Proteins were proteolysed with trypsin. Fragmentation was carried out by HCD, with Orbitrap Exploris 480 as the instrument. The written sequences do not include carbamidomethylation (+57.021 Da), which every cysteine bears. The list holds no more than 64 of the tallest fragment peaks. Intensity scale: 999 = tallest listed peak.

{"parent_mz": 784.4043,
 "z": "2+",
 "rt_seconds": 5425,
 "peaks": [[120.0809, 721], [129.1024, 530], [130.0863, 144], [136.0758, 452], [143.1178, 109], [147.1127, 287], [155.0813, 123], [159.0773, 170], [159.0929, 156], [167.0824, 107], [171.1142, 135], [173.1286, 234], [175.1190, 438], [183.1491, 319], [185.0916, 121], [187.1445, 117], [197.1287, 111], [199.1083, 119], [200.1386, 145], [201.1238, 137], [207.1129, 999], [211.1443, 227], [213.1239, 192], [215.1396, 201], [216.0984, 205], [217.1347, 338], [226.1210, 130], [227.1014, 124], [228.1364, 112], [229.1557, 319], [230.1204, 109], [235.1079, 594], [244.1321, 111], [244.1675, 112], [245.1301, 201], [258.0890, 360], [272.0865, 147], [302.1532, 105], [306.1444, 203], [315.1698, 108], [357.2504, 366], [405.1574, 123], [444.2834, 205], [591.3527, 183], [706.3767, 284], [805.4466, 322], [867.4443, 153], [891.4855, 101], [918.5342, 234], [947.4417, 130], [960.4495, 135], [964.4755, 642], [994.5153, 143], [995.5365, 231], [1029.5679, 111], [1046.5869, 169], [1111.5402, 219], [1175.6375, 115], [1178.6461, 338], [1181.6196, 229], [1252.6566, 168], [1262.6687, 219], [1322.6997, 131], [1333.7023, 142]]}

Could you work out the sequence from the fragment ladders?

With a charge of 2+, the precursor at m/z 784.4043 amounts to 1566.794 Da as a neutral molecule.

The y series goes from the C-terminus, and its starting value is water plus a proton (19.018):
y1 147.1127: +128.0949 = K
y3 357.2504: +210.1377 = a mass that would fit L/I + P
y4 444.2834: +87.0330 = S
y5 591.3527: +147.0693 = F
y6 706.3767: +115.0240 = D
y7 805.4466: +99.0699 = V
y8 918.5342: +113.0876 = L/I
y9 1046.5869: +128.0527 = Q
y10 1175.6375: +129.0506 = E
y11 1262.6687: +87.0312 = S
y12 1333.7023: +71.0336 = A
Interval from the last y ion to the full peptide (MH+): 234.10 = a mass that would fit A + Y, or F + S, or H + P

b ladder as read from the N-terminus, with a proton (1.007) as the base:
b2 235.1079: +234.1006 = a mass that would fit A + Y, or F + S, or H + P
b3 306.1444: +71.0365 = A

The steps fix <234.1006>ASEQLVDFS<210.1377>K, where a mass stands for residues that they leave open. Mass does not tell L from I, so L stands for either.

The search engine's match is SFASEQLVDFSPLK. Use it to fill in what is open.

SF accounts for the 234.1006 gap (calc. 234.100).
PL accounts for the 210.1377 gap (calc. 210.137).
Calculated mass 1566.793 Da; observed 1566.794 Da.

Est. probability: 99%
Peak labels: 120.08 is Imm-F, 129.10 is y1-H2O, 130.09 is y1-NH3, 147.11 is y1, 207.11 is a2, 235.11 is b2, 306.14 is b3, 357.25 is y3, 444.28 is y4, 591.35 is y5, 706.38 is y6, 805.45 is y7, 918.53 is y8, 1029.57 is y9-NH3, 1046.59 is y9, 1175.64 is y10, 1262.67 is y11, 1333.70 is y12